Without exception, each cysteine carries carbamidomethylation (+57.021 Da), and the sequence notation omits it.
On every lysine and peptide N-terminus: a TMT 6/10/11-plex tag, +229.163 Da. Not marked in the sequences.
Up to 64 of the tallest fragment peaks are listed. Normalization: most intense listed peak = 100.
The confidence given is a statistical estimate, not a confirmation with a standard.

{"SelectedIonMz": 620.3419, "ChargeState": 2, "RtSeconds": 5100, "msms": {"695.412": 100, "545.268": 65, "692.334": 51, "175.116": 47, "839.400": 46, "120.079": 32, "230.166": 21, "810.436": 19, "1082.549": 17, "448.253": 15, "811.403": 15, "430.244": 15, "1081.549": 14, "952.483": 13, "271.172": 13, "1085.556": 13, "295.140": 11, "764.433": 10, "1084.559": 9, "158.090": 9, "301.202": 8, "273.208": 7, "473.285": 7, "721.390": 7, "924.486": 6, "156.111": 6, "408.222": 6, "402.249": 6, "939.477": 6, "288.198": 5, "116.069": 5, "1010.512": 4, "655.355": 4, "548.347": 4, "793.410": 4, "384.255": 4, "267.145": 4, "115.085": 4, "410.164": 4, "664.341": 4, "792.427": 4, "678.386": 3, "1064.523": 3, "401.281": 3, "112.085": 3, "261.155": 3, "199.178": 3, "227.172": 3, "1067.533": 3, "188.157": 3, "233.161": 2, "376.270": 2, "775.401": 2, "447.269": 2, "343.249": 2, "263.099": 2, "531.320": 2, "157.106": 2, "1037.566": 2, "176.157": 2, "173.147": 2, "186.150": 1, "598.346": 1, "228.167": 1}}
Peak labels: [(112.085, "immonium R-NH3"), (120.079, "immonium F"), (157.106, "y1-H2O"), (158.090, "y1-NH3"), (175.116, "y1"), (199.178, "internal IL-CO"), (227.172, "internal IL"), (230.166, "cleaved tag"), (233.161, "internal FI-CO"), (261.155, "internal FI"), (263.099, "internal N[Deamidated]F"), (267.145, "internal FF-CO"), (271.172, "y2-NH3"), (273.208, "a1"), (288.198, "y2"), (295.140, "internal FF"), (301.202, "b1"), (384.255, "y3-NH3"), (401.281, "y3"), (402.249, "a2"), (408.222, "internal FFI"), (410.164, "internal N[Deamidated]FF"), (430.244, "b2"), (531.320, "y4-NH3"), (545.268, "b3"), (548.347, "y4"), (664.341, "a4"), (678.386, "y5-NH3"), (692.334, "b4"), (695.412, "y5"), (793.410, "y6-NH3"), (810.436, "y6"), (811.403, "a5"), (839.400, "b5"), (924.486, "a6"), (939.477, "y7"), (952.483, "b6")]
First choice: AEN[Deamidated]FFILR (99%)
Formula: C56[13C]4H91N12[15N]O15
Calculated monoisotopic mass: 1238.6862 Da
Matched intensity: 79%
Cleavages seen: 7 of 7
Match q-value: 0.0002
Organism: Mus musculus

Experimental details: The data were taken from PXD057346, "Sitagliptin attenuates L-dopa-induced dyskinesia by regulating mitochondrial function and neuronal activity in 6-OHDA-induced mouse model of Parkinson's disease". The material is from Mus musculus. Experimental condition: run type: fraction series; material: striatum; mixed conditions: vehicle + L-dopa and sitagliptin + L-dopa; fraction: fraction 01. The digesting enzyme was trypsin. Spectra were recorded on Orbitrap Exploris 240 using HCD fragmentation.